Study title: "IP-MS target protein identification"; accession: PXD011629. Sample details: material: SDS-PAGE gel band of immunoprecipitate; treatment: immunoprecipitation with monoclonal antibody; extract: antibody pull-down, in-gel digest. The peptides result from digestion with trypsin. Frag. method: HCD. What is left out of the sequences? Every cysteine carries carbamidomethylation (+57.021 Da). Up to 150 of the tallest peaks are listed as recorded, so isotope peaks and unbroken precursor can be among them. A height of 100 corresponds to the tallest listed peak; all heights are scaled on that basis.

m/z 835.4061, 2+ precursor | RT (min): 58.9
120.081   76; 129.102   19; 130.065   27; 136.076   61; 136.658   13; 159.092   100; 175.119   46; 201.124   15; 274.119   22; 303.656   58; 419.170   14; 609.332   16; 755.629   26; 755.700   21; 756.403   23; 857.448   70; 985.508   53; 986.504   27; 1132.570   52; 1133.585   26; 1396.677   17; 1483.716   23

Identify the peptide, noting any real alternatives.
WSYTFQTFSFLSR, probability 0.99

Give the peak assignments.
m/z 159.092: Imm-W
m/z 120.081: Imm-F
m/z 857.448: y7
m/z 136.076: Imm-Y
m/z 985.508: y8
m/z 1132.570: y9
m/z 175.119: y1
m/z 986.504: y8 isotope
m/z 756.403: y6
m/z 1483.716: y12
m/z 274.119: b2
m/z 1396.677: y11
m/z 609.332: y5
m/z 201.124: LS internal
m/z 419.170: b3-H2O

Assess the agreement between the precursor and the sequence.
theoretical_mz=835.4041; error=+2.4 ppm.

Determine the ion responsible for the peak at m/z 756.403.
At m/z 756.403 the ion is y6, which denotes the last 6 residues (FSFLSR), charge 1+.

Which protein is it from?
Deoxyguanosine kinase, mitochondrial (DGUOK, Q16854, Homo sapiens), residues 106 to 118.

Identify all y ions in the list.
y1, y5, y6, y7, y8, y9, y11 and y12.